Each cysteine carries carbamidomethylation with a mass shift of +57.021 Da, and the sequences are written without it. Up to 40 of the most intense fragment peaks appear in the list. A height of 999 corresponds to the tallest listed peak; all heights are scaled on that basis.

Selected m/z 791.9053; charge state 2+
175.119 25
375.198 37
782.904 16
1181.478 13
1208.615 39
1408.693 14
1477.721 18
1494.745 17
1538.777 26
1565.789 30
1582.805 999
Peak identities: 175.119 -> y1+, 375.198 -> y3+, 782.904 -> p-H2O++, 1208.615 -> b12+, 1408.693 -> b14+, 1582.805 -> p+
Candidates, best first:
* KTALTIVGSAEDAER and a sodium ion in place of a proton (+21.982 Da), position not fixed by the fragments, probability 0.40

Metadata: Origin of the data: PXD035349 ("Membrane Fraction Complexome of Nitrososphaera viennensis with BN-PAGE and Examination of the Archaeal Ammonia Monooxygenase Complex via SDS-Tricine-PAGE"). This one is from Nitrososphaera viennensis EN76. Conditions of this sample: strain: EN76; material: membrane fraction; medium: freshwater medium with ammonium chloride and pyruvate; setting: continuous bioreactor culture; extract: n-dodecyl-beta-D-maltoside solubilised membrane proteins, gel bands. Cleaved with trypsin. Acquired on Q Exactive HF. Fragment peaks have been charge-reduced to 1+ wherever their charge could be determined.